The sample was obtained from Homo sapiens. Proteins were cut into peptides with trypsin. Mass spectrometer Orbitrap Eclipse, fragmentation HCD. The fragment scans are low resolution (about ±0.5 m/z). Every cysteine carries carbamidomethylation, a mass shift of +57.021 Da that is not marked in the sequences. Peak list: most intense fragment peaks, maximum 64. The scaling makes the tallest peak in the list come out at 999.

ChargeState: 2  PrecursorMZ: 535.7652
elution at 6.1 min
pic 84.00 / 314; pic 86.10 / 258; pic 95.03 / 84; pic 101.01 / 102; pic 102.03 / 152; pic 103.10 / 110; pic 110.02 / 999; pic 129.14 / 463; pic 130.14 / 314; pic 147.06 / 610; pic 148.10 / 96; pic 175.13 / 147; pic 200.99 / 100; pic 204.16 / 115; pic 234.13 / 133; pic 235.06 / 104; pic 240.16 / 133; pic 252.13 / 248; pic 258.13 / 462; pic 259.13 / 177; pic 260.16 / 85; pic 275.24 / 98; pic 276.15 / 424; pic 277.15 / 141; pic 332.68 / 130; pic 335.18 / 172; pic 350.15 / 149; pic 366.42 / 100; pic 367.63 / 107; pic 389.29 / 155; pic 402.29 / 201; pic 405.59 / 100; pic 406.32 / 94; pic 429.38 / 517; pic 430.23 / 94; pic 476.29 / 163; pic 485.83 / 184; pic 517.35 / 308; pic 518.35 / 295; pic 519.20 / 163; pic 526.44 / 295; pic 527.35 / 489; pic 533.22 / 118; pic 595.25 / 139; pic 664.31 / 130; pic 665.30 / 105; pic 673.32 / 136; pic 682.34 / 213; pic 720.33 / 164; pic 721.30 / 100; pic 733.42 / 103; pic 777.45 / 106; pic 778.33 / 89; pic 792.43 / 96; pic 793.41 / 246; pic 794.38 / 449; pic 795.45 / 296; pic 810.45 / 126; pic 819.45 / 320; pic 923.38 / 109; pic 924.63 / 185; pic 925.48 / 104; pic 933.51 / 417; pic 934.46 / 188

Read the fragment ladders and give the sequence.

Precursor m/z 535.7652, charge 2+, neutral mass 1069.516 Da.

Take water plus a proton (19.018) as the start and read the y series from the C-terminus:
y1 147.06: +128.04 = K/Q
y2 276.15: +129.09 = E
y3 389.29: +113.14 = L/I
y4 476.29: +87.00 = S
y 819.45: +343.16 = residues not identified by this step
y 933.51: +114.06 = N
Remaining mass between the last y ion and MH+: 137.01 = H

The b-ion series, read from the N-terminus, with a start of 1.007 (one proton):
b2 252.13: +251.12 = tentatively H + N, order unknown
b 595.25: +343.12 = residues not identified by this step
b 682.34: +87.09 = S
Interval from the last b ion to the full peptide (MH+ less H2O): 370.17 = residues not identified by this step

Putting the steps together: HN<343.12>SLE(K/Q). This is not a full sequence. Each L may be isoleucine.

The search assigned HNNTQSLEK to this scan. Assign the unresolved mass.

NTQ accounts for the 343.12 gap (calc. 343.149).
The whole peptide comes to 1069.515 Da, against 1069.516 measured.

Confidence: 99%
Peak identities: 147.06 y1 | 276.15 y2 | 389.29 y3 | 476.29 y4 | 819.45 y7 | 933.51 y8 | 252.13 b2 | 595.25 b5 | 682.34 b6 | 129.14 y1-H2O | 258.13 y2-H2O | 234.13 b2-H2O | 664.31 b6-H2O | 777.45 b7-H2O | 86.10 immonium L/I | 934.46 y8 isotope